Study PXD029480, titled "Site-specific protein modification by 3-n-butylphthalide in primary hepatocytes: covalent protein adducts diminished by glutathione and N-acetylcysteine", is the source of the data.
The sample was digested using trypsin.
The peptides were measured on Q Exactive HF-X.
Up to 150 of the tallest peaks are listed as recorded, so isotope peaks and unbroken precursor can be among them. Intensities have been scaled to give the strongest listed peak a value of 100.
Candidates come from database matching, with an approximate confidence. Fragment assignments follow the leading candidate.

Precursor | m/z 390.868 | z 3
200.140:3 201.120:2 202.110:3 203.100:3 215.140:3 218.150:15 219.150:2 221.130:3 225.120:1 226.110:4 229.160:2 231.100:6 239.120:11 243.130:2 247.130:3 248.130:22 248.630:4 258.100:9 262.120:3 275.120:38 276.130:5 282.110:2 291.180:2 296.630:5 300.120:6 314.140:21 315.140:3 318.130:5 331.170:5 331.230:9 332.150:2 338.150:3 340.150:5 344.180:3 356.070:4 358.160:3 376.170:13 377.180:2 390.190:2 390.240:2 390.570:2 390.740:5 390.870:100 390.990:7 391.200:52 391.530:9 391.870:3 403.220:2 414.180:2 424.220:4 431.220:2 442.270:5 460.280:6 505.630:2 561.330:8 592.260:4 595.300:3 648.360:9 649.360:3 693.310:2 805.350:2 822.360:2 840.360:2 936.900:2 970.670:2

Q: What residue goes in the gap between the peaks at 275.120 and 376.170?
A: The observed gap, 101.050, agrees with the residue mass of threonine (T), 101.048.

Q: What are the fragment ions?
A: y_2 = 218.150 | y_3 = 331.230 | y_4 = 460.280 | y_5 = 561.330 | y_6 = 648.360 | b_2 = 275.120 | b_3 = 376.170 | b_4^2+ = 262.120 | b_7 = 840.360 | y_2-18 = 200.140 | y_2-17 = 201.120 | y_4-18 = 442.270 | b_3-18 = 358.160 | b_5-18 = 592.260 | b_5-18^2+ = 296.630 | b_6-18 = 693.310 | b_7-18 = 822.360 | a_2 = 247.130 | STE-18 internal = 300.120 | STE internal = 318.130 | TEI internal = 344.180 | y_6 M+1 = 649.360

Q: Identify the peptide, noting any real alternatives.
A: HHTFSTEIAK
Est. probability: 0.99

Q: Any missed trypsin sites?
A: No, none.

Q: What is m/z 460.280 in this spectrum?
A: Ion y_4 is the peak at m/z 460.280: the last 4 residues (EIAK), charge 1+.

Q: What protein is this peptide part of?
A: Protein disulfide-isomerase A4 (Pdia4, P38659), residues 335 to 344.

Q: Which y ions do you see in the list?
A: y2, y3, y4, y5 and y6.